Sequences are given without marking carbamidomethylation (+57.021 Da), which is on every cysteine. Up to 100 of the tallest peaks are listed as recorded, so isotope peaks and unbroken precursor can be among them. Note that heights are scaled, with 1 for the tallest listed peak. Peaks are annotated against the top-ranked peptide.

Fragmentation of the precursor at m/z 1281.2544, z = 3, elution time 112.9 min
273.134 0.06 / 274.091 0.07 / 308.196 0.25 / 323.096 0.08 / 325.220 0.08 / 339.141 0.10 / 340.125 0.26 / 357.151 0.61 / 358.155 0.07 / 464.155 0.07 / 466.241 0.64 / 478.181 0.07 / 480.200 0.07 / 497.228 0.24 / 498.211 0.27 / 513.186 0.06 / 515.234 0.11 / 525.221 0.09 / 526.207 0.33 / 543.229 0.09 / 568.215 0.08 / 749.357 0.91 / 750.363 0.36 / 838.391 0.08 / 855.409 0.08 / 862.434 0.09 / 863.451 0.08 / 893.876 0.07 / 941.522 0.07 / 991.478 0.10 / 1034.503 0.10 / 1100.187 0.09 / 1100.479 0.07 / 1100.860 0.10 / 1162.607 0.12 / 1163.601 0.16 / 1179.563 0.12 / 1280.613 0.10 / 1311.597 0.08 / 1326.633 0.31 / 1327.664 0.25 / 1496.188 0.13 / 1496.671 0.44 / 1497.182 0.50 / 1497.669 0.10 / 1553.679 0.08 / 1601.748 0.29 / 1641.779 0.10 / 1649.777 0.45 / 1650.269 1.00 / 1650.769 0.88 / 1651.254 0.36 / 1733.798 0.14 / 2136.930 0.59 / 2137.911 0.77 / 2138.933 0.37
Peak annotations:
* 466.24 = y3 +YQR
* 749.36 = y6 +PAD
* 862.43 = y7 +I
* 991.48 = y8 +E
* 1179.56 = y10 +ST
* 1326.63 = y11 +F
* 2136.93 = y17
* 1496.19 = y24++
* 1649.78 = y27++ +PPL
* 357.15 = b3 +QNN
* 543.23 = b4 +W
* 1034.50 = b9
* 1733.80 = y28-H2O++
* 339.14 = b3-H2O
* 340.13 = b3-NH3
* 525.22 = b4-H2O
* 526.21 = b4-NH3
* 515.23 = a4
* 308.20 = int(PPL)
* 325.22 = int(PVK)
* 358.16 = b3 isotope
* 750.36 = y6 isotope
* 1650.27 = y27++ isotope
* 1650.77 = y27++ 2nd isotope
Peptide: QNNWPPLPSWCPVKPCFYQDFSTEIPADYQR via the M+1 peak
Probability correct: 60%
Other possibilities: QNNWPPLPSWCPVKPCFYQ(deam)DFSTEIPADYQR - 10%
Precursor neutral mass: 3840.741 Da (M+1 peak)

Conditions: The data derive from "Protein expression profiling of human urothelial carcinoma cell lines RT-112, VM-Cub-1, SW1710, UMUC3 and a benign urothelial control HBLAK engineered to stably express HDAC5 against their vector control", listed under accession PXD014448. The origin of the sample is Homo sapiens. Cells lysed in urea/thiourea/CHAPS buffer, proteins stacked in acrylamide gel, in-gel trypsin digestion; label-free LC-MS on Ultimate 3000 RSLC with 2 h gradient and Q Exactive Plus, data-dependent top10; MaxQuant LFQ. Recorded for this sample: strain: RT-112; material: cultured cells; genotype: HDAC5 overexpression (lentiviral); health: urothelial carcinoma; medium: DMEM GlutaMAX with 10% fetal calf serum. Proteins were proteolysed with trypsin. Fragmentation used: HCD.